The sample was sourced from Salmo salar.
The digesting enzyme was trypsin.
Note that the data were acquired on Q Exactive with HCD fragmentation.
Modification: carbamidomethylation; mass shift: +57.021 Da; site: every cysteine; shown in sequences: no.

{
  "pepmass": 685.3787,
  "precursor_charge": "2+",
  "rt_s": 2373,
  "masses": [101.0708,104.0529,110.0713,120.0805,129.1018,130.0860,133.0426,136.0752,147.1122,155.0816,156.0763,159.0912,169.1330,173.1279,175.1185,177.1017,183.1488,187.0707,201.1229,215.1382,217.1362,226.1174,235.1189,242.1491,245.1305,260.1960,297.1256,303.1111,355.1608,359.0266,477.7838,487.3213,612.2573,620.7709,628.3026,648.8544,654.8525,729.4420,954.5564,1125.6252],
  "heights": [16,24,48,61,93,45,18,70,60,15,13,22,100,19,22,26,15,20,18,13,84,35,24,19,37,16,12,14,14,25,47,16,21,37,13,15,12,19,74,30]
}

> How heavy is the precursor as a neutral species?
With 1.00728 as the proton mass, (m/z − 1.00728) × 2 = 1368.743 Da.

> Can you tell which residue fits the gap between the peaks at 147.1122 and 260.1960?
They sit 113.0838 apart, and that matches leucine or isoleucine (L/I) (residue mass 113.0841).

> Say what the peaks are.
y1 +K = 147.1122; y2 +L = 260.1960; y5 +AGV = 487.3213; y7 +EL = 729.4420; y9 +PQ = 954.5564; y9++ = 477.7838; y11 +GN = 1125.6252; b2 +LM = 245.1305; y1-H2O = 129.1018; y1-NH3 = 130.0860; a2 = 217.1362; internal LAG = 242.1491; internal MGN = 303.1111; internal PQE = 355.1608; immonium Q = 101.0708; immonium M = 104.0529

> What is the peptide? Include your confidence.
{"LMGNPQELAGVLK": "99%"}

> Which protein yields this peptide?
Transforming growth factor-beta-induced protein ig-h3 (tgfbi, A0ABM3ERV6), residues 550 to 562.